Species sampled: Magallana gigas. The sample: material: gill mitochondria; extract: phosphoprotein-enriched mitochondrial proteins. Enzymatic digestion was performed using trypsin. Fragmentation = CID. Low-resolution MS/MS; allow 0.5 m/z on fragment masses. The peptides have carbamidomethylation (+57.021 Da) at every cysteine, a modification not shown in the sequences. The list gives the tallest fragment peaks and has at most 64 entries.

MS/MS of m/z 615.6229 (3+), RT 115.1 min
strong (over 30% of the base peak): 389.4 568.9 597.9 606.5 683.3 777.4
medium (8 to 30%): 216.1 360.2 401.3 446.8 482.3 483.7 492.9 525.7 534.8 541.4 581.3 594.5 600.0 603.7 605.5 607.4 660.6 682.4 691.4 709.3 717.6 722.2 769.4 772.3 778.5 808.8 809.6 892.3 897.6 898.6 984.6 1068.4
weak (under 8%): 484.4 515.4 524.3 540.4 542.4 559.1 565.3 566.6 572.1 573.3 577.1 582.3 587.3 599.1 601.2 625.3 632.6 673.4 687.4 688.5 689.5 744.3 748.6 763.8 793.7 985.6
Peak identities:
482.3 y4
581.3 y5
777.4 y7
892.3 y8
446.8 y8²⁺
568.9 y10²⁺
793.7 y15²⁺
565.3 b5
709.3 b7
1068.4 b10
534.8 b10²⁺
682.4 b13²⁺
691.4 b7-H2O
525.7 b10-H2O²⁺
673.4 b13-H2O²⁺
582.3 y5+i
778.5 y7+i
Peptide: CVFASGSPFDPVVYN[Deamidated]GK
Estimated confidence: 85%
Modified residues: deamidation on N15
Precursor mass error: +1.0 ppm
Share of listed intensity explained: 31%
Precursor neutral mass: 1843.847 Da
Residues the ladder does not order: C1-V2, F3-S5, G6-S7, P8-F9, P11-V12, Y14-K17